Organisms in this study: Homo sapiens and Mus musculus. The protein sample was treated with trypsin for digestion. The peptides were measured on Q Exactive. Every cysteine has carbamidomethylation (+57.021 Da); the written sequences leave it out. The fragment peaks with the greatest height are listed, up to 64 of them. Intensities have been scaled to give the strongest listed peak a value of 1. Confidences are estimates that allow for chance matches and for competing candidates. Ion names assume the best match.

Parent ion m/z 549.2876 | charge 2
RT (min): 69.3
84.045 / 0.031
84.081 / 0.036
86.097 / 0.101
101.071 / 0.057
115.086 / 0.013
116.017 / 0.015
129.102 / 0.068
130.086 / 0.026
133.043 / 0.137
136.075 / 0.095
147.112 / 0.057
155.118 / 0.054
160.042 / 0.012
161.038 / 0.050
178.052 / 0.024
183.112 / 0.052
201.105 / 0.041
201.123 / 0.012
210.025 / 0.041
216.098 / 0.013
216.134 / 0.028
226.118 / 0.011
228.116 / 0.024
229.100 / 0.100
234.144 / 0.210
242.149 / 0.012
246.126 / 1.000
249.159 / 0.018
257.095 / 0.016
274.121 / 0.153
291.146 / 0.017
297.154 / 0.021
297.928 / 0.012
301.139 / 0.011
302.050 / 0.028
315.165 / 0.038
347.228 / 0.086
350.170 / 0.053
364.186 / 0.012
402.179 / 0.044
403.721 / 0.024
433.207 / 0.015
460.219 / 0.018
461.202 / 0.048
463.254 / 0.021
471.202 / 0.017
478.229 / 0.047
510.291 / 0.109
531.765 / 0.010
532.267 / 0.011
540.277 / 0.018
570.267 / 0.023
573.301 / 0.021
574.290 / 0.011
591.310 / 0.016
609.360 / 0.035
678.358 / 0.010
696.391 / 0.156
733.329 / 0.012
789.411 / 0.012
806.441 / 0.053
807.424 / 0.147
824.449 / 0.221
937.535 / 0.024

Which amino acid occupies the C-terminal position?
Lysine, symbol K.

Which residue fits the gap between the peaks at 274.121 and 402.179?
Between the peaks lies a gap of 128.058, matching glutamine (Q), for which the residue mass is 128.059.

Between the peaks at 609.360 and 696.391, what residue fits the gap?
The residue mass of serine (S) is 87.032, which matches the gap of 87.031.

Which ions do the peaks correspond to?
y1: 147.112
y2: 234.144
y3: 347.228
y4: 510.291
y5: 609.360
y6: 696.391
y7: 824.449
y8: 937.535
b2: 274.121
b3: 402.179
y1-H2O: 129.102
y1-NH3: 130.086
y2-H2O: 216.134
y7-H2O: 806.441
y7-NH3: 807.424
y7-H2O 2+: 403.721
b4-H2O: 471.202
b5-H2O: 570.267
b6-H2O: 733.329
a1: 133.043
a2: 246.126
precursor-H2O 2+: 540.277
internal-IS-H2O: 183.112
internal-IS: 201.123
internal-QS: 216.098
internal-IQ: 242.149
internal-QSV-H2O: 297.154
internal-QSV: 315.165
internal-SVY: 350.170
internal-YIS: 364.186
internal-SVYI: 463.254
internal-QSVY: 478.229
immonium Q-NH3: 84.045
immonium K-NH3: 84.081
immonium L/I: 86.097
immonium Q: 101.071
immonium Y: 136.075

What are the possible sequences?
CIQSVYISK
Certainty: 99%
Other possibilities: none

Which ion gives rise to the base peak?
The signal at m/z 246.126 is annotated a2: the first 2 residues (CI), charge 1+, minus CO.